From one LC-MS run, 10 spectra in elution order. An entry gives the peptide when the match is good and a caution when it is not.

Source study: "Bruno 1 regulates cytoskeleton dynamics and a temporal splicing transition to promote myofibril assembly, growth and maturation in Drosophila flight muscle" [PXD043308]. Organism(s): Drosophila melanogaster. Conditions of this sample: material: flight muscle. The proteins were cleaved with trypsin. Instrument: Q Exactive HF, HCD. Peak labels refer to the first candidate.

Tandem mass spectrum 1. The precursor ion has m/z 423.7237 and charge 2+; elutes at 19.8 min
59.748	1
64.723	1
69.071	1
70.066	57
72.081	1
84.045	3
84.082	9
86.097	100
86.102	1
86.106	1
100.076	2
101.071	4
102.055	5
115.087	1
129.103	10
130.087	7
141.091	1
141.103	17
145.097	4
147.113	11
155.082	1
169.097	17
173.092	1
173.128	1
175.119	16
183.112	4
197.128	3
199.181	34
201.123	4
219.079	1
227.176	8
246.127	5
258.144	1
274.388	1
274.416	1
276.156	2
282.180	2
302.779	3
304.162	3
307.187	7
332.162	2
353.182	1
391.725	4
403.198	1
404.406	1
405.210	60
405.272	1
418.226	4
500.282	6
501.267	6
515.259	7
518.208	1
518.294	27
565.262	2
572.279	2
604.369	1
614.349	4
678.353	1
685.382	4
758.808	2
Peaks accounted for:
| m/z | ion |
|---|---|
| 147.113 | y1 |
| 276.156 | y2 |
| 418.226 | y4 |
| 565.262 | y5 |
| 678.353 | y6 |
| 169.097 | b2 |
| 282.180 | b3 |
| 129.103 | y1-H2O |
| 130.087 | y1-NH3 |
| 258.144 | y2-H2O |
| 501.267 | y5-CH4SO |
| 614.349 | y6-CH4SO |
| 141.103 | a2 |
| 391.725 | parent-CH4SO^2 |
| 219.079 | M[+15.9949]A internal |
| 332.162 | AIM[+15.9949] internal |
| 70.066 | immonium P |
| 84.045 | immonium E-H2O |
| 84.082 | immonium K-NH3 |
| 86.097 | immonium L/I |
| 102.055 | immonium E |
Assignment: PAIM[+15.9949]AAEK
Confidence: 65%
Next best: none found

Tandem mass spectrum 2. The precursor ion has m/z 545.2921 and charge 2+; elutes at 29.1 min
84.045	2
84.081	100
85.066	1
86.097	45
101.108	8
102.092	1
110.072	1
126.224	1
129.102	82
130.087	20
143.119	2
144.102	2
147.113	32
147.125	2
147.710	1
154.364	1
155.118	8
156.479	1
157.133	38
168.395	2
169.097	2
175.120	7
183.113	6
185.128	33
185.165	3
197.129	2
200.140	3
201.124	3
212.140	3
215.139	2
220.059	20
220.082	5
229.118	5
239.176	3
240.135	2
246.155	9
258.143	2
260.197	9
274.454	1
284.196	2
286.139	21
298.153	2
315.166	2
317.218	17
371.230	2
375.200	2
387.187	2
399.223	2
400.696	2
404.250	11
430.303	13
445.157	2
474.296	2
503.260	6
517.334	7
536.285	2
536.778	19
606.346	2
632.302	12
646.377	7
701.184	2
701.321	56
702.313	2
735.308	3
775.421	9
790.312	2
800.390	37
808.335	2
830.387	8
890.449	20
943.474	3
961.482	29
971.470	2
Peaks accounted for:
| m/z | ion |
|---|---|
| 147.113 | y1 |
| 260.197 | y2 |
| 317.218 | y3 |
| 404.250 | y4 |
| 517.334 | y5 |
| 646.377 | y6 |
| 775.421 | y7 |
| 890.449 | y8 |
| 961.482 | y9 |
| 200.140 | b2 |
| 315.166 | b3 |
| 387.187 | b7^2 |
| 830.387 | b8 |
| 943.474 | b9 |
| 129.102 | y1-H2O |
| 130.087 | y1-NH3 |
| 183.113 | b2-NH3 |
| 101.108 | a1 |
| 536.285 | parent-H2O^2 |
| 536.778 | parent-NH3^2 |
| 240.135 | ISG-H2O internal |
| 258.143 | ISG internal |
| 371.230 | ISGL internal |
| 445.157 | ADQ[+0.9840]E internal |
| 84.045 | immonium E-H2O |
| 84.081 | immonium K-NH3 |
| 86.097 | immonium L/I |
Assignment: KADQ[+0.9840]EISGLK
Confidence: 99%
Next best: none found
Mods: deamidation on Q4 | Bonds covered: 9 of 9 | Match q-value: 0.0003 | Residues the ladder does not order: none

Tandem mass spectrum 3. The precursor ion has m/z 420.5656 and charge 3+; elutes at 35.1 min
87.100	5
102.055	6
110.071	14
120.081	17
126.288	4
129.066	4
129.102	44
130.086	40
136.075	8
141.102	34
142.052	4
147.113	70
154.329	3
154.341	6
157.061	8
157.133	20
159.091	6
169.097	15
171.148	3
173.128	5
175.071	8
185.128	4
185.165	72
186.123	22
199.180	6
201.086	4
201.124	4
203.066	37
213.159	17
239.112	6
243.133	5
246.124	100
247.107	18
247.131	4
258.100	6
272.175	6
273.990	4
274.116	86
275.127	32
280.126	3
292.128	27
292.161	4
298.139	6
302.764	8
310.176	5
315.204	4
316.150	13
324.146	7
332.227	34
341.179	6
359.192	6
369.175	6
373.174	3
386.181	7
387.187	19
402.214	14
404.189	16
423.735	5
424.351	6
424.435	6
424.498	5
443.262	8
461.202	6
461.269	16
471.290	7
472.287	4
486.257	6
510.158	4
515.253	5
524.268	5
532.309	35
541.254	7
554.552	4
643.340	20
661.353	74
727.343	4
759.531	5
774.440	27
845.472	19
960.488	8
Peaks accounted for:
| m/z | ion |
|---|---|
| 147.113 | y1 |
| 332.227 | y2 |
| 461.269 | y3 |
| 532.309 | y4 |
| 661.353 | y5 |
| 774.440 | y6 |
| 845.472 | y7 |
| 960.488 | y8 |
| 524.268 | y9^2 |
| 213.159 | b2 |
| 486.257 | b5 |
| 129.102 | y1-H2O |
| 130.086 | y1-NH3 |
| 315.204 | y2-NH3 |
| 443.262 | y3-H2O |
| 643.340 | y5-H2O |
| 185.165 | a2 |
| 298.139 | LSD-H2O internal |
| 316.150 | LSD internal |
| 387.187 | LSDA internal |
| 102.055 | immonium E |
Assignment: VLSDAIEAEK[+57.0215]K
Confidence: 75%
Next best: none found

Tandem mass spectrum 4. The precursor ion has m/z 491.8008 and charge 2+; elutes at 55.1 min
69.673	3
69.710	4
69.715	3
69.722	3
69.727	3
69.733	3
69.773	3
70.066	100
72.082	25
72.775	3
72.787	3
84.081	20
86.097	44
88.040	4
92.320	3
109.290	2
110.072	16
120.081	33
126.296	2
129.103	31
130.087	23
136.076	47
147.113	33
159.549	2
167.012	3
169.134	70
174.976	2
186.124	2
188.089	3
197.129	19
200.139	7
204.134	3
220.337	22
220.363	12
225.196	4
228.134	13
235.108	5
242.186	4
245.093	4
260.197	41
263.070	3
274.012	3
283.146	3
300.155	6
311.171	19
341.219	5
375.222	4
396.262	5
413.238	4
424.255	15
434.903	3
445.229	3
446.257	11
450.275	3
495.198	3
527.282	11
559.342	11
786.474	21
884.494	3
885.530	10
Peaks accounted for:
| m/z | ion |
|---|---|
| 147.113 | y1 |
| 260.197 | y2 |
| 375.222 | y3 |
| 446.257 | y4 |
| 559.342 | y5 |
| 786.474 | y7 |
| 885.530 | y8 |
| 197.129 | b2 |
| 311.171 | b3 |
| 424.255 | b4 |
| 129.103 | y1-H2O |
| 130.087 | y1-NH3 |
| 242.186 | y2-H2O |
| 169.134 | a2 |
| 396.262 | a4 |
| 200.139 | NL-CO internal |
| 228.134 | NL internal |
| 300.155 | LAD internal |
| 341.219 | NLL internal |
| 413.238 | LLAD internal |
| 70.066 | immonium P |
| 72.082 | immonium V |
| 84.081 | immonium K-NH3 |
| 86.097 | immonium L/I |
| 88.040 | immonium D |
Assignment: PVNLLADIK
Confidence: 99%
Next best: none found
Mods: none | Bonds covered: 8 of 8 | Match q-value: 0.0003 | Residues the ladder does not order: none

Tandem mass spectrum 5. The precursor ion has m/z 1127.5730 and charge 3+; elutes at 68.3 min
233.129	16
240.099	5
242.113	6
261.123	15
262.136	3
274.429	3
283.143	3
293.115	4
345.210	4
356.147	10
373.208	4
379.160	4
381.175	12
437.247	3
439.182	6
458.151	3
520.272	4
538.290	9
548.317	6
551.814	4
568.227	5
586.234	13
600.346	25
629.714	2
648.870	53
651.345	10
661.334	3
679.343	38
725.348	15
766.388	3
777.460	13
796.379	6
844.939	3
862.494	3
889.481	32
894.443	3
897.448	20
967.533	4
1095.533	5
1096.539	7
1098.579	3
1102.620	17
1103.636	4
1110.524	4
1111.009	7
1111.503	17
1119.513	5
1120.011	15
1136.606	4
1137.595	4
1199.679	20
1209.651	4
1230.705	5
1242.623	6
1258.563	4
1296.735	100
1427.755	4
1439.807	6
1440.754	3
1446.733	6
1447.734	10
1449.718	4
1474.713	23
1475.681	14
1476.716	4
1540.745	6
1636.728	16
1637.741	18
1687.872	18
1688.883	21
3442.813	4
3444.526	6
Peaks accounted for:
| m/z | ion |
|---|---|
| 548.317 | y4 |
| 777.460 | y6 |
| 1102.620 | y9 |
| 551.814 | y9^2 |
| 1199.679 | y10 |
| 600.346 | y10^2 |
| 1296.735 | y11 |
| 648.870 | y11^2 |
| 1427.755 | y12 |
| 1687.872 | y14 |
| 897.448 | b9 |
| 356.147 | PEE internal |
| 381.175 | PPAD internal |
| 520.272 | PPPID internal |
| 586.234 | PEETE internal |
| 1688.883 | y14 13C |
Assignment: FAPPADQGIPLPEETEPYMPPPIDTKPYLR picked at isotope +1
Confidence: 90%
Next best: none found
Mods: none | Bonds covered: 8 of 29 | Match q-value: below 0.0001 | Taxon: Drosophila melanogaster | Residues the ladder does not order: F1-I9, P10-E16, P17-Y18, P22-D24, T25-K26, P27-R30

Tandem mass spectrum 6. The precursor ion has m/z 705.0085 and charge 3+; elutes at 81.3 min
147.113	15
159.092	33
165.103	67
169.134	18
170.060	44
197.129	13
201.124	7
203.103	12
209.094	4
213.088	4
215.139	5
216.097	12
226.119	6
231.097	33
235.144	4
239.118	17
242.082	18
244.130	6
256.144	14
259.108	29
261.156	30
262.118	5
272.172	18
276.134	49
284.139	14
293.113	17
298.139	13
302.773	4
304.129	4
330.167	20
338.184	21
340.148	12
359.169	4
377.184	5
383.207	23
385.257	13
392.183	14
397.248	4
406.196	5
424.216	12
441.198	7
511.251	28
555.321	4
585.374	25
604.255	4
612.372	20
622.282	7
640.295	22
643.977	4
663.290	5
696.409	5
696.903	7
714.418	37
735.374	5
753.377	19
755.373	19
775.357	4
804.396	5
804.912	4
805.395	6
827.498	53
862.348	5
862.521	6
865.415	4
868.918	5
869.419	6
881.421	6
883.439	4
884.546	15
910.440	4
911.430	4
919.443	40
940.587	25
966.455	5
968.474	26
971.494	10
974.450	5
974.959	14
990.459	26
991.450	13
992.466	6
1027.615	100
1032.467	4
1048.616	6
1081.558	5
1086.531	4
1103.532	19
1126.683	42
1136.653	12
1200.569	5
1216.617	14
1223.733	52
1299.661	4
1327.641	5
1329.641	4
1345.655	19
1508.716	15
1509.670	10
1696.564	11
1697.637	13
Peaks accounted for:
| m/z | ion |
|---|---|
| 147.113 | y1 |
| 261.156 | y2 |
| 424.216 | y3 |
| 511.251 | y4 |
| 640.295 | y5 |
| 753.377 | y6 |
| 881.421 | y7 |
| 968.474 | y8 |
| 1081.558 | y9 |
| 1345.655 | y11 |
| 1508.716 | y12 |
| 804.396 | y13^2 |
| 868.918 | y14^2 |
| 919.443 | y15^2 |
| 276.134 | b2 |
| 377.184 | b3 |
| 1032.467 | b8 |
| 244.130 | y2-NH3 |
| 622.282 | y5-H2O |
| 735.374 | y6-H2O |
| 1327.641 | y11-H2O |
| 910.440 | y15-H2O^2 |
| 974.450 | y16-H2O^2 |
| 974.959 | y16-NH3^2 |
| 259.108 | b2-NH3 |
| 359.169 | b3-H2O |
| 330.167 | TEV internal |
| 392.183 | EVY internal |
| 869.419 | y14^2 13C |
Assignment: FQTEVYELLSQIESYNK and a sodium ion in place of a proton (+21.982 Da), position not fixed by the fragments
Confidence: 90%
Next best: none found
Taxon: Drosophila melanogaster

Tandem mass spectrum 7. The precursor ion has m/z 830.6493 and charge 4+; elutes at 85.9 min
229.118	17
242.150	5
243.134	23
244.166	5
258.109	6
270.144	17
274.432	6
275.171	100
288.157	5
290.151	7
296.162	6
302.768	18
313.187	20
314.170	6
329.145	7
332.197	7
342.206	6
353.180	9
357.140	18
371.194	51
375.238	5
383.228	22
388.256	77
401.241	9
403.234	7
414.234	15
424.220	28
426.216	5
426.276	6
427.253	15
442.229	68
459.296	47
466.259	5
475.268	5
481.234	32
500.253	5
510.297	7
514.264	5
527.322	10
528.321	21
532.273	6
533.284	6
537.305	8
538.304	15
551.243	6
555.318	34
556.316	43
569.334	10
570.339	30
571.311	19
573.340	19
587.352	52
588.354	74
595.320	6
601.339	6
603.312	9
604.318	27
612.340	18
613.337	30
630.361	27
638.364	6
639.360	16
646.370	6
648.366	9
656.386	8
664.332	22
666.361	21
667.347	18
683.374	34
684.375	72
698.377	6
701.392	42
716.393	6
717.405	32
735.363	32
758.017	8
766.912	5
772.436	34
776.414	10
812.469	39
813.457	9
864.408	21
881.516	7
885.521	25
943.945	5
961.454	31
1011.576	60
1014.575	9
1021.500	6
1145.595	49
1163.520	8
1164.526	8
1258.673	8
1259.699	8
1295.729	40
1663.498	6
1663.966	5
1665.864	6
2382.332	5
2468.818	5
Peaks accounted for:
| m/z | ion |
|---|---|
| 551.243 | y4 |
| 664.332 | y5 |
| 735.363 | y6 |
| 864.408 | y7 |
| 961.454 | y8 |
| 481.234 | y8^2 |
| 1163.520 | y10 |
| 1021.500 | b20^2 |
| 1164.526 | y10 13C |
Assignment: LGSQASSEGSGMLDVLHC[+57.0215]VLIDSPEALNMMR picked at isotope +2
Confidence: 60%
Next best: none found

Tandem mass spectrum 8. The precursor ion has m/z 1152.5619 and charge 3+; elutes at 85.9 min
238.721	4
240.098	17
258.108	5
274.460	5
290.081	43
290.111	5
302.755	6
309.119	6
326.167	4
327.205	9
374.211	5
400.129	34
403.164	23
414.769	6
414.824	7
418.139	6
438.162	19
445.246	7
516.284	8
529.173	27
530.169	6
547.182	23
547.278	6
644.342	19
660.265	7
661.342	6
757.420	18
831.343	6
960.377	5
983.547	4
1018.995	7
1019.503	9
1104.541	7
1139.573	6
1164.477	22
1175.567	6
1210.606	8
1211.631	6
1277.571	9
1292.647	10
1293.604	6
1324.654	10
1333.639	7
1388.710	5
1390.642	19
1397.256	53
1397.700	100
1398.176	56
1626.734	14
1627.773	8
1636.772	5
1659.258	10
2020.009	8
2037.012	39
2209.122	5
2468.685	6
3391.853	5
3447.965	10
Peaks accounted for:
| m/z | ion |
|---|---|
| 831.343 | y7 |
| 960.377 | y8 |
| 1164.477 | y10 |
| 1277.571 | y11 |
| 1390.642 | y12 |
| 1018.995 | y18^2 |
| 1139.573 | y21^2 |
| 1210.606 | y23^2 |
| 258.108 | b2 |
| 418.139 | b3 |
| 547.182 | b4 |
| 660.265 | b5 |
| 1388.710 | y26-NH3^2 |
| 240.098 | b2-H2O |
| 400.129 | b3-H2O |
| 529.173 | b4-H2O |
| 374.211 | PIY internal |
| 403.164 | C[+57.0215]EI internal |
| 445.246 | PIYA internal |
| 516.284 | PIYAA internal |
| 1019.503 | y18^2 13C |
Assignment: EQC[+57.0215]EIPIYAAAGLPELAHVILGFEGC[+57.0215]SHQDK picked at isotope +3
Confidence: 90%
Next best: none found
Mods: carbamidomethylation on C3 and carbamidomethylation on C26 | Bonds covered: 12 of 30 | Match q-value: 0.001 | Taxon: Drosophila melanogaster | Residues the ladder does not order: E1-Q2, P6-Y8, A11-L13, P14-V19, G22-F23, G25-K31

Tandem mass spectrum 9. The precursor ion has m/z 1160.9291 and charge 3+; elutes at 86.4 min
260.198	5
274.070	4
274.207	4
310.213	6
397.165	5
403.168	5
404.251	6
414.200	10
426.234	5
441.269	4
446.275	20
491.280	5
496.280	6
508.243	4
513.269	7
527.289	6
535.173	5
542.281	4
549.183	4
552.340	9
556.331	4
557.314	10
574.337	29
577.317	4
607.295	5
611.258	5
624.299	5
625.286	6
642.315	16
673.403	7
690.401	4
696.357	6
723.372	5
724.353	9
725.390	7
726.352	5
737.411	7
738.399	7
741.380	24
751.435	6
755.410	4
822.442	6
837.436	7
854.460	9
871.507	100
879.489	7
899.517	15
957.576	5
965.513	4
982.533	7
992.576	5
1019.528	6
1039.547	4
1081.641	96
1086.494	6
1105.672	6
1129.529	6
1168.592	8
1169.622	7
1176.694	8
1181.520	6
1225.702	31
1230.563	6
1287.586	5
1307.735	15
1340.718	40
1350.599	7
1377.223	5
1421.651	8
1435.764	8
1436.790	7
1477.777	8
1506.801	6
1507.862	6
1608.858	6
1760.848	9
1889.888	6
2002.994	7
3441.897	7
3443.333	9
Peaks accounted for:
| m/z | ion |
|---|---|
| 260.198 | y2 |
| 446.275 | y3 |
| 574.337 | y4 |
| 673.403 | y5 |
| 871.507 | y7 |
| 1081.641 | y9 |
| 1225.702 | y11 |
| 1340.718 | y12 |
| 414.200 | b4 |
| 527.289 | b5 |
| 642.315 | b6 |
| 741.380 | b7 |
| 854.460 | b8 |
| 982.533 | b9 |
| 1039.547 | b10 |
| 1168.592 | b11 |
| 1477.777 | b14 |
| 557.314 | y4-NH3 |
| 397.165 | b4-NH3 |
| 624.299 | b6-H2O |
| 625.286 | b6-NH3 |
| 723.372 | b7-H2O |
| 724.353 | b7-NH3 |
| 837.436 | b8-NH3 |
| 965.513 | b9-NH3 |
| 310.213 | PLV internal |
| 403.168 | LEC[+57.0215] internal |
| 426.234 | PTVQ internal |
| 441.269 | LDVL internal |
| 549.183 | EC[+57.0215]C[+57.0215]V internal |
| 552.340 | PLVLE internal |
Assignment: LDNALDVLQGEPLVLEC[+57.0215]C[+57.0215]VDGSPLPTVQWLK picked at isotope +2
Confidence: 99%
Next best: none found
Mods: carbamidomethylation on C17 and carbamidomethylation on C18 | Bonds covered: 17 of 30 | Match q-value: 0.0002 | Taxon: Drosophila melanogaster | Residues the ladder does not order: L1-A4, P12-V14, L15-V19, G21-S22, P23-L24, P25-T26, L30-K31

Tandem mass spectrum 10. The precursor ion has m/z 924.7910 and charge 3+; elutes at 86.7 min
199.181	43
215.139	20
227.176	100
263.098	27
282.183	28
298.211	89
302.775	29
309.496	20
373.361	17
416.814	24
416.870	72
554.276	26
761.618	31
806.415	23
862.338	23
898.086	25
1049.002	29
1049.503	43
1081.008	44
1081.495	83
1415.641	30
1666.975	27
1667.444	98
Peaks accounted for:
| m/z | ion |
|---|---|
| 1415.641 | y11 |
| 1081.008 | y18^2 |
| 227.176 | b2 |
| 298.211 | b3 |
| 1049.002 | y18-CH4SO^2 |
| 199.181 | a2 |
| 1049.503 | y18-CH4SO^2 13C |
Assignment: ILAVVDPNNTGYVHFDAFLDFM[+15.9949]TR picked at isotope +1
Confidence: 55%
Next best: none found